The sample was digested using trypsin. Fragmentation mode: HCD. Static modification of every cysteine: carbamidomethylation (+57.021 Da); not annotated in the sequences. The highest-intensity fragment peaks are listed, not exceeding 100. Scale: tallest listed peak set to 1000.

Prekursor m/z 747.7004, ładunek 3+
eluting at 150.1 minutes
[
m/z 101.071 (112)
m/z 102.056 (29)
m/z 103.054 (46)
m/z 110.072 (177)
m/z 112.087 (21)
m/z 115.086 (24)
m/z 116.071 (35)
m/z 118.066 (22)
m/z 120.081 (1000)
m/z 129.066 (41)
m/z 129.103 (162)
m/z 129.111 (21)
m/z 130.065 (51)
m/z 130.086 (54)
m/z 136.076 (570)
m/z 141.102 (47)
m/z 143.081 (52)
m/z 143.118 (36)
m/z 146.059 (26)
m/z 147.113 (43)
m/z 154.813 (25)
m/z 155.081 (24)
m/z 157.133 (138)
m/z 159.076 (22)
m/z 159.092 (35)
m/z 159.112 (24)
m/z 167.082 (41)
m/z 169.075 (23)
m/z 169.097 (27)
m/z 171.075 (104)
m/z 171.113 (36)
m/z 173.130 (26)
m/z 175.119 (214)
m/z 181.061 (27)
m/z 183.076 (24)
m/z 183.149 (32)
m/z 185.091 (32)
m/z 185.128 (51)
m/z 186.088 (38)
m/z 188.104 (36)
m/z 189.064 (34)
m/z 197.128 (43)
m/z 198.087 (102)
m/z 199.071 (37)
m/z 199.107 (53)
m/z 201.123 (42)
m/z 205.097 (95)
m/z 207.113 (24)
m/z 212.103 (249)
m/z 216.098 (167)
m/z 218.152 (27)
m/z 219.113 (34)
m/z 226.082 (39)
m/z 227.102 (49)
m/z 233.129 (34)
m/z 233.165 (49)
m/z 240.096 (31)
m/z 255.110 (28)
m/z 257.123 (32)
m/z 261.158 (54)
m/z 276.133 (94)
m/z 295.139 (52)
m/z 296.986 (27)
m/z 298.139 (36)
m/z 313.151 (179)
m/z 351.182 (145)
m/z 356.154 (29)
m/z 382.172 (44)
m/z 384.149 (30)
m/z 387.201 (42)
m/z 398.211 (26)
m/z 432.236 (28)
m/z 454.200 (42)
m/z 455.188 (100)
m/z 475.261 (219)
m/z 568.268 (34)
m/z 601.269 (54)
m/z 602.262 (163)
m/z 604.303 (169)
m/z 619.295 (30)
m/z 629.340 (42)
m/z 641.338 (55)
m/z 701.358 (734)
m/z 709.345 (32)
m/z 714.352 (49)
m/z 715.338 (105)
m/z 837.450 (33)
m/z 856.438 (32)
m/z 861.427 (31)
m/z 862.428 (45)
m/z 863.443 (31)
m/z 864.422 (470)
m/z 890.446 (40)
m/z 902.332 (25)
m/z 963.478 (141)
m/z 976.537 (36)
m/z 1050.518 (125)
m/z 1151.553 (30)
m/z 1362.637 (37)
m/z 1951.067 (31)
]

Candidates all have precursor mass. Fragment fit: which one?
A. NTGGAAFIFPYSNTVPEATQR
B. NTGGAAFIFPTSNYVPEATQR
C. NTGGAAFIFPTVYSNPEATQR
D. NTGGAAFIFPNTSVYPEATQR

Answer: D (NTGGAAFIFPNTSVYPEATQR). b and y ions with a match: 7 for A, 8 for B, 7 for C and 10 for D.

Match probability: 99%
Assigned peaks: y1 (175.119); y4 (475.261); y5 (604.303); y6 (701.358); y6 2+ (351.182); y7 (864.422); y8 (963.478); y9 (1050.518); y10 (1151.553); b2 (216.098); y3-NH3 (387.201); b2-H2O (198.087); b2-NH3 (199.071); b3-H2O (255.110); b5-NH3 (384.149); b6-H2O (454.200); b6-NH3 (455.188); b7-H2O (601.269); b7-NH3 (602.262); b8-H2O (714.352); b8-NH3 (715.338); b9-H2O (861.427); a2 (188.104); AA-CO internal (115.086); GA internal (129.066); AA internal (143.081); TG internal (159.076); GGA internal (186.088); PE-CO internal (199.107); PN internal (212.103); AF internal (219.113); PE internal (227.102); FI-CO internal (233.165); GGAA internal (257.123); FI internal (261.158); PNT-H2O internal (295.139); PEA internal (298.139); PNT internal (313.151); immonium Q (101.071); immonium E (102.056); immonium R-NH3 (112.087); immonium F (120.081); immonium Y (136.076)